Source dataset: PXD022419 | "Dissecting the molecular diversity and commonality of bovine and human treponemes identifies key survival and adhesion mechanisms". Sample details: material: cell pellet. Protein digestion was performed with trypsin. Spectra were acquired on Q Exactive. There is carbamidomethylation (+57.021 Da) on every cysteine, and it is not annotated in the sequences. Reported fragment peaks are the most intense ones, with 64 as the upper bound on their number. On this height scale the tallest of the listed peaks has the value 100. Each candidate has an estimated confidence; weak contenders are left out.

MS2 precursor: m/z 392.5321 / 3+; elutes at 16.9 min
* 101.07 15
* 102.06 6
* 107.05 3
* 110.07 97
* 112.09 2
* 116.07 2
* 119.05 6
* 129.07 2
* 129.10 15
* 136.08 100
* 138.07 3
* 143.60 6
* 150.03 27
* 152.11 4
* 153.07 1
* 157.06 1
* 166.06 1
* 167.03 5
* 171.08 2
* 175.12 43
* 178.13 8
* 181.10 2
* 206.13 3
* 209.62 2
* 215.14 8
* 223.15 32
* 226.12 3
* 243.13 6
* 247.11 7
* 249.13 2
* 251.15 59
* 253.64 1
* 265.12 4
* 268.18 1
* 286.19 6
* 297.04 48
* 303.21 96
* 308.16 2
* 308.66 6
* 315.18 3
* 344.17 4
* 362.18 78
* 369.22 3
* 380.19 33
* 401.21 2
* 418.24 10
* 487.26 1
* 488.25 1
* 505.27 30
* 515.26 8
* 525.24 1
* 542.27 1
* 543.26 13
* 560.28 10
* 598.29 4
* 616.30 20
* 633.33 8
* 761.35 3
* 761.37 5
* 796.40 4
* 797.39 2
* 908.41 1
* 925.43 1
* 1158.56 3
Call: HLEYQSDKR
Probability: 99%
Close rivals: none
Error: +1.2 ppm
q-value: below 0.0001
Fragment matches:
- 136.08: Y immonium
- 110.07: H immonium
- 303.21: y2+
- 362.18: b3-H2O+
- 251.15: b2+
- 175.12: y1+
- 380.19: b3+
- 223.15: a2+
- 505.27: y4+
- 616.30: y5-NH3+
- 101.07: Q immonium
- 543.26: b4+
- 418.24: y3+
- 515.26: a4+
- 633.33: y5+
- 215.14: int LE-CO
- 286.19: y2-NH3+
- 143.60: y2-NH3++
- 308.66: y5-NH3++
- 102.06: E immonium
- 243.13: int LE
- 796.40: y6+
- 152.11: y2++
- 112.09: R-NH3 immonium
- 209.62: y3++
- 401.21: y3-NH3+
- 308.16: y5-H2O++
- 925.43: y7+
- 487.26: y4-H2O+
- 488.25: y4-NH3+
- 908.41: y7-NH3+
- 525.24: b4-H2O+